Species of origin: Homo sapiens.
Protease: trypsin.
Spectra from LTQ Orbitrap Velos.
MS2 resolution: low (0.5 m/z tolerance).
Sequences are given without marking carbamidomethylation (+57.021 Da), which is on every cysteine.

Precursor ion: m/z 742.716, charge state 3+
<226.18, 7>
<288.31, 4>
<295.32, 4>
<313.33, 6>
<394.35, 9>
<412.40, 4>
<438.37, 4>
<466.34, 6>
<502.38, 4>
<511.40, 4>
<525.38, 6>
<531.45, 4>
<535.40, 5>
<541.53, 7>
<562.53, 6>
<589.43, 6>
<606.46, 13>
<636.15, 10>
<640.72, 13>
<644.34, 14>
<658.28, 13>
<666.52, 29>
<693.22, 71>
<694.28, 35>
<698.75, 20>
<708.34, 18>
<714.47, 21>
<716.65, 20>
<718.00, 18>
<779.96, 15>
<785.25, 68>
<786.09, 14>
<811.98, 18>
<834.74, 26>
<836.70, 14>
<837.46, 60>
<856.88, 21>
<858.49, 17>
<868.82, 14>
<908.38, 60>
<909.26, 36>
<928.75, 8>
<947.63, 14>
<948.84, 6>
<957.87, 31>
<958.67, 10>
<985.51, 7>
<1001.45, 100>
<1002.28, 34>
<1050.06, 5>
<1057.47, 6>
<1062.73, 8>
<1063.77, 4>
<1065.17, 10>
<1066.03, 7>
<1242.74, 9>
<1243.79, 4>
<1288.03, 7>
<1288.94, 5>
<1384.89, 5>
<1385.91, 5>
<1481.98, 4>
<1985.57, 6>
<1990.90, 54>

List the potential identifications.
PQSVFVSPPPKDNNLSCALR
ID confidence: near certain, 99%

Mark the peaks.
b(2) 226.18
y(2) 288.31
b(3) 313.33
b(4)-18 394.35
b(4) 412.40
y(4)-17 502.38
y(5) 606.46
b(12)^2+ 640.72
y(11)^2+ 644.34
b(6) 658.28
y(12)^2+ 693.22
y(14)^2+ 785.25
y(15)^2+ 834.74
y(16)^2+ 908.38
y(8) 947.63
y(17)^2+ 957.87
y(18)^2+ 1001.45
y(9) 1062.73
y(9) M+1 1063.77
y(19)^2+ 1065.17
y(12) 1384.89
y(12) M+1 1385.91
y(13) 1481.98

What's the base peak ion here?
m/z 1001.45 is y(18)^2+: the last 18 residues (SVFVSPPPKDNNLSCALR), charge 2+.

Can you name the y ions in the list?
y2, y5, y8, y9, y11, y12, y13, y14, y15, y16, y17, y18 and y19.